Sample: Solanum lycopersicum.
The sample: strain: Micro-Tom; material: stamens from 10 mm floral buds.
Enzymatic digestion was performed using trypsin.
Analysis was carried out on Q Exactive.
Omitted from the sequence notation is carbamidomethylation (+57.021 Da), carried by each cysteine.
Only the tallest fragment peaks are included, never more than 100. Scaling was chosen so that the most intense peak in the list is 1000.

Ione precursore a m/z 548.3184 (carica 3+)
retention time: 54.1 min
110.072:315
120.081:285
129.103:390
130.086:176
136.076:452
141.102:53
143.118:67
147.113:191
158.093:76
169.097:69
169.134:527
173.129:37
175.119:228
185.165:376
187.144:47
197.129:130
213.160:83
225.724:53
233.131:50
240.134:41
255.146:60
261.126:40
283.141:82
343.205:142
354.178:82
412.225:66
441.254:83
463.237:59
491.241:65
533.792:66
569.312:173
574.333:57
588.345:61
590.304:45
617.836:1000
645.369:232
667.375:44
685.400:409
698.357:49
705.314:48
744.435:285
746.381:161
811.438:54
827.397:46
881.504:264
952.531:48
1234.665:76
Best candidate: VLPVPANAHVTIQQR (near certain)
Modifications: none | Formula: C73H123N23O20 | Monoisotopic mass: 1641.9315 Da | Error: +1.2 ppm | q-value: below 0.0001 | From protein: Endoglucanase (Cel8, Q9ZSP9) | Protein's organism: Solanum lycopersicum | Residues the ladder does not order: V1-L2, T11-Q14
Fragment assignments:
175.12	y(1)
645.37	y(5)
744.44	y(6)
881.50	y(7)
441.25	y(7)(2+)
952.53	y(8)
533.79	y(9)(2+)
569.31	y(10)(2+)
1234.67	y(11)
617.84	y(11)(2+)
667.38	y(12)(2+)
213.16	b(2)
158.09	y(1)-17
185.17	a(2)
141.10	int PA-28
169.10	int PA
169.13	int PV-28
197.13	int PV
283.14	int PAN
354.18	int PANA
590.30	int PANAHV
110.07	Imm-H